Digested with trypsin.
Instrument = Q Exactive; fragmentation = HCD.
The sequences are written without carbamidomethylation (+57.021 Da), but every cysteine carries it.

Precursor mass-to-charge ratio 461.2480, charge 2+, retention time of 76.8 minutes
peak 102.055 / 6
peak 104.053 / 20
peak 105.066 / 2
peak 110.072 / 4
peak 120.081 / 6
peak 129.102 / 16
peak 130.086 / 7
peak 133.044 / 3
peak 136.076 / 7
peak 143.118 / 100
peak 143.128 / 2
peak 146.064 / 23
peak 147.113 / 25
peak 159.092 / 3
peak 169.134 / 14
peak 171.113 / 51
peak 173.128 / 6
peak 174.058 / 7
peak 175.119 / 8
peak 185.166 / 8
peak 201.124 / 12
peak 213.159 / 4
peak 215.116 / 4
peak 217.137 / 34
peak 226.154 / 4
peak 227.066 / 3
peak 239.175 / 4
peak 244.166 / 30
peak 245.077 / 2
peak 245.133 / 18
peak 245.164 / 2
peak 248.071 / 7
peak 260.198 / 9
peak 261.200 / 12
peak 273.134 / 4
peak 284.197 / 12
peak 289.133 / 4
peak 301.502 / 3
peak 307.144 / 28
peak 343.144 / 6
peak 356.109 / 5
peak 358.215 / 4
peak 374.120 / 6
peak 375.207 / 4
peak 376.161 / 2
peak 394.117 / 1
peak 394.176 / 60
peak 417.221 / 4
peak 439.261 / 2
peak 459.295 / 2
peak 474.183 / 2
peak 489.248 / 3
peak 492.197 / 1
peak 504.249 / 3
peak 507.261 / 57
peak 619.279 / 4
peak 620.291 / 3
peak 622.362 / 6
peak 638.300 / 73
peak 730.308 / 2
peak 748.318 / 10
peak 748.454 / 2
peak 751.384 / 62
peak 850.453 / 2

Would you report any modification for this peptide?
None.

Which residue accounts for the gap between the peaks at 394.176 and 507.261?
Here the gap is 113.085, a match for leucine or isoleucine (L/I) with its residue mass of 113.084.

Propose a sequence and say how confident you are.
AVIMISCK [99%]

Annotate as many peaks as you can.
{"147.113": "y_1", "307.144": "y_2", "394.176": "y_3", "507.261": "y_4", "638.300": "y_5", "751.384": "y_6", "850.453": "y_7", "171.113": "b_2", "284.197": "b_3", "129.102": "y_1-H2O", "130.086": "y_1-NH3", "289.133": "y_2-H2O", "489.248": "y_4-H2O", "620.291": "y_5-H2O", "417.221": "y_7-NH3++", "143.118": "a_2", "173.128": "internal IS-CO", "185.166": "internal VI-CO", "201.124": "internal IS", "213.159": "internal VI", "217.137": "internal IM-CO", "245.133": "internal IM", "248.071": "internal SC", "358.215": "internal IMI", "492.197": "internal MISC", "104.053": "imm(M)", "133.044": "imm(C(cam))"}

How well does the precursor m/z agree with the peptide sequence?
-1.0 ppm, based on a calculated m/z of 461.2484.

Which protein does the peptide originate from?
Cation-dependent mannose-6-phosphate receptor (M6PR, A0A8V0ZSC0, Gallus gallus), residues 190 to 197.

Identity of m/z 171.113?
At m/z 171.113: b_2, corresponding to the first 2 residues (AV), charge 1+.

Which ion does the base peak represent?
At m/z 143.118 the ion is a_2, which denotes the first 2 residues (AV), charge 1+, minus CO.